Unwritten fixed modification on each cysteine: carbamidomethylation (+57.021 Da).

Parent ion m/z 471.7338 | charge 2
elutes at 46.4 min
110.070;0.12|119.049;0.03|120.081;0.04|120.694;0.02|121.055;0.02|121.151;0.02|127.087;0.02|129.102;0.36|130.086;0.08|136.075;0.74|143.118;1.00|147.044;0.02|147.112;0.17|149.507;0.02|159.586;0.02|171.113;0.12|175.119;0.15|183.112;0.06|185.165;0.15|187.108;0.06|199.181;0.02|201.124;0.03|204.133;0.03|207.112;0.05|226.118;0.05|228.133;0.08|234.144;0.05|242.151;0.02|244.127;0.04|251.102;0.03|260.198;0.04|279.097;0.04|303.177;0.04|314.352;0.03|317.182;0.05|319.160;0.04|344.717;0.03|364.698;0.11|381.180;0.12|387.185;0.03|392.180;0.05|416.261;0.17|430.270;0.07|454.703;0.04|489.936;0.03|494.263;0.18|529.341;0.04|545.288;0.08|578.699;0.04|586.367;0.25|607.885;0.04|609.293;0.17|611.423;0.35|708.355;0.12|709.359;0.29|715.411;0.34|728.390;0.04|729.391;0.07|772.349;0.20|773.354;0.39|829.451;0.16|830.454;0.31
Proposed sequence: GIYDIM(+15.99)SK
Assignment confidence: 99%
Other possibilities: none
Mass error: +0.2 ppm
Bond coverage: 6 of 7
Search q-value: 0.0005
Order taken from the database: G1-I2
Annotation:
129.102: y1-H2O+
130.086: y1-NH3+
136.075: Y immonium
143.118: a2+
147.112: y1+
171.113: b2+
234.144: y2+
317.182: y3-CH4SO+
381.180: y3+
392.180: int IYD
494.263: y4+
545.288: y5-CH4SO+
609.293: y5+
708.355: y6-CH4SO+
772.349: y6+

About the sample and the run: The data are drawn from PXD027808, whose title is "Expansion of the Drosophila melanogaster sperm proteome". The sample analysed here came from Drosophila melanogaster. Conditions of this sample: strain: w1118; material: sperm from seminal vesicles; time: 7 days old; medium: cornmeal medium. The protein sample was treated with trypsin for digestion. Tandem mass spectra were obtained on Q Exactive.